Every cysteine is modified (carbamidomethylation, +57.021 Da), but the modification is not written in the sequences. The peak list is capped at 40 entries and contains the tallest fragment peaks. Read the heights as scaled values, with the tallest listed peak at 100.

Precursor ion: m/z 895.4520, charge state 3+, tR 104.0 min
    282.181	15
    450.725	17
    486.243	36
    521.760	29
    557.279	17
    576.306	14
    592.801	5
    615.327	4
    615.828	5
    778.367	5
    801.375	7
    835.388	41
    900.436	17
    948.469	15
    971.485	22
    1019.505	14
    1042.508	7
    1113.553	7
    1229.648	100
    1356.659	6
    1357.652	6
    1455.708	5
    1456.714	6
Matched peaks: 576.306 y6; 778.367 y8; 835.388 y9; 948.469 y10; 1019.505 y11; 1229.648 y13; 615.327 y13²⁺; 801.375 b10; 900.436 b11; 971.485 b12; 1042.508 b13; 1113.553 b14; 1356.659 b17; 1455.708 b18; 282.181 int PLA; 615.828 y13²⁺+i; 1357.652 b17+i; 1456.714 b18+i
Matches: {"IPGGSSSGSAVAAAAGDVPLALGSDTGGSVR": "good, 85%"}
Modifications: none | Elemental formula: C111H186N34O43 | Theoretical neutral mass: 2683.3413 Da | Error: -2.7 ppm | Backbone bonds with an ion: 12 of 30 | Protein: Amidase domain-containing protein (CHLRE_11g467630v5, A0A2K3D7H8) | Location: 164-194

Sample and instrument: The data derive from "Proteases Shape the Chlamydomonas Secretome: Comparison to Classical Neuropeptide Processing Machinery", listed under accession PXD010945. Biological source: Chlamydomonas reinhardtii. Experimental condition: material: soluble secretome of mating gametes; extract: SDS-PAGE gel slice, tryptic digest. The sample was digested using trypsin. The measurements were made on Orbitrap Fusion.